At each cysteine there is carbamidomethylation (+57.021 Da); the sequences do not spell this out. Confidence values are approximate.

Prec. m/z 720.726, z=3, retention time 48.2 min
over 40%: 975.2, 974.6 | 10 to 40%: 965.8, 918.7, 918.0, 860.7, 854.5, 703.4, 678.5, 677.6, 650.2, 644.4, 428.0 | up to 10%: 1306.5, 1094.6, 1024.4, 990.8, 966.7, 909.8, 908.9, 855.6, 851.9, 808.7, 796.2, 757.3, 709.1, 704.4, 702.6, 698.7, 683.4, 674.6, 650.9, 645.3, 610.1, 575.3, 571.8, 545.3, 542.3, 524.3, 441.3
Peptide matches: {"LVLDENEETK[+6.0201]EPLVQVHR[+6.0201]": "99%"}
Molecular formula: C81[13C]12H154N26O32
Calculated monoisotopic mass: 2159.1625 Da
Matched intensity: 60%
Organism: Mus musculus
Stretches of unproven order: N6-E7, T9-E11, Q15-H17
Fragment matches:
y16²⁺	974.6
y16³⁺	650.2
y15²⁺	918.0
y7	854.5
y5	644.4
y7²⁺	428.0
y14²⁺	860.7
y16-H2O²⁺ or y16-NH3²⁺	965.8
y4	545.3
y13²⁺	796.2
b11	1306.5
b12²⁺	702.6
b17²⁺	990.8
y7 M+1	855.6
y17²⁺	1024.4
y11²⁺	674.6
y15-H2O²⁺	908.9
y6	757.3
y5 M+1	645.3
b4	441.3
y10²⁺	610.1
b14²⁺	808.7

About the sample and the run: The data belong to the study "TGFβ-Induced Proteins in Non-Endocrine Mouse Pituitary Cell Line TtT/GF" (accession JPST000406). Organism: Mus musculus. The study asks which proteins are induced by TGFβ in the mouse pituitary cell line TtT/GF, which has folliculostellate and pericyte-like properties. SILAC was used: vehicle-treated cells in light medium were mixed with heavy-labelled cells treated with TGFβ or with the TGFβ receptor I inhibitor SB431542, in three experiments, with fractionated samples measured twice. Sample conditions: strain: TtT/GF; material: cultured cells; silac mix: vehicle (light) and TGFβ (heavy); fraction: fraction 5. Digestion protease: trypsin. Measurements were performed with LTQ Orbitrap as the instrument. Low-resolution MS/MS; allow 0.5 m/z on fragment masses.